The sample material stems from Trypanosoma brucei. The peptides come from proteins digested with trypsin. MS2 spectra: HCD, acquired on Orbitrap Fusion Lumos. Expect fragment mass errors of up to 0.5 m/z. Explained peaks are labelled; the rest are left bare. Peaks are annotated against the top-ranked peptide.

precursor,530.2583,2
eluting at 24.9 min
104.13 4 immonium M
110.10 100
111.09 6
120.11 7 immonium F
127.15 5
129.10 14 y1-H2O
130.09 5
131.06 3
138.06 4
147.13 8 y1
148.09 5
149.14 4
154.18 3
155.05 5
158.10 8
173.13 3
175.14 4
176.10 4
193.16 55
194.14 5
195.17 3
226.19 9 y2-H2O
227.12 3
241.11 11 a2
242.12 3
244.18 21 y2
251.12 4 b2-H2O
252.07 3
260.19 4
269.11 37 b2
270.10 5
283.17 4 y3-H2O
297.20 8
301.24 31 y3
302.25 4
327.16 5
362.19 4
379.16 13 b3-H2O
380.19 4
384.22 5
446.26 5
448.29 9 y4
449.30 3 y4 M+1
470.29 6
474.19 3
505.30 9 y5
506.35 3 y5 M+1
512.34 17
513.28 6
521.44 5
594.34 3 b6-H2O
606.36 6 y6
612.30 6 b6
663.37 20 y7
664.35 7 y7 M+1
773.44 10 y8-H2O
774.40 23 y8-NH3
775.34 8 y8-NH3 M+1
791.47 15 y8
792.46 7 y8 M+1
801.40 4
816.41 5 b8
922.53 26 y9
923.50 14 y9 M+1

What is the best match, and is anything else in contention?
HMQGTGFGPK 99%

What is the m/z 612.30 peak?
The peak at m/z 612.30 belongs to b6, i.e. the first 6 residues (HMQGTG), charge 1+.

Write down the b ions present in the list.
b2, b6 and b8.

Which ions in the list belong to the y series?
y1, y2, y3, y4, y5, y6, y7, y8 and y9.